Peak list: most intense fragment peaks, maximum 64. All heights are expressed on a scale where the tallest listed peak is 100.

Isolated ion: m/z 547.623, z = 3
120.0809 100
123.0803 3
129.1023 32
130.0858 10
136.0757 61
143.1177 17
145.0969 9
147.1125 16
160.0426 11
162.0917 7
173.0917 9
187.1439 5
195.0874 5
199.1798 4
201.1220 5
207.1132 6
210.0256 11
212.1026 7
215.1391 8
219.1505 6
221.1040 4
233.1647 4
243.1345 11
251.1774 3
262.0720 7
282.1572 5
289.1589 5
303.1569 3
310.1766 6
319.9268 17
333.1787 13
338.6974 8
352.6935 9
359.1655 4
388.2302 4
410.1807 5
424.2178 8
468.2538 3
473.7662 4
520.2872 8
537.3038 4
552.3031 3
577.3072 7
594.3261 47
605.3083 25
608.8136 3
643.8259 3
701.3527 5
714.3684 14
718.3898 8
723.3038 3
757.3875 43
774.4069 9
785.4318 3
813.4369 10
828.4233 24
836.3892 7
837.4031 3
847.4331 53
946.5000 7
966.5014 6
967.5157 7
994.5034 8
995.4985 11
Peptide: LKDLEDVAYGFSGVK
Assignment confidence: 90%
Also possible: none close
Molecular formula: C75H117N17O24
Cleavages seen: 6 of 14
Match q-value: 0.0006
Protein match: Ribonuclease Y (rny, A5FNQ7)
Protein positions: 444-458
Species: Flavobacterium johnsoniae
Observed mass: 1639.847 Da
Explained peaks: 147.1125: y1, 537.3038: y5, 594.3261: y6, 757.3875: y7, 828.4233: y8, 714.3684: b6, 813.4369: b7, 129.1023: y1-H2O, 130.0858: y1-NH3, 215.1391: int(LE-CO), 243.1345: int(LE), 120.0809: immonium F, 136.0757: immonium Y

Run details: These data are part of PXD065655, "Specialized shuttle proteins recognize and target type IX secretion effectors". The sample was prepared from Flavobacterium johnsoniae. Sample conditions: strain: CJ1827 (streptomycin-resistant derivative of ATCC 17061); material: cell lysate; medium: Casitone Yeast Extract (CYE); extract: anti-GFP co-immunoprecipitation after DSSO cross-linking. Digest: trypsin. Spectra from Q Exactive Plus. Fragment peaks have been charge-reduced to 1+ wherever their charge could be determined.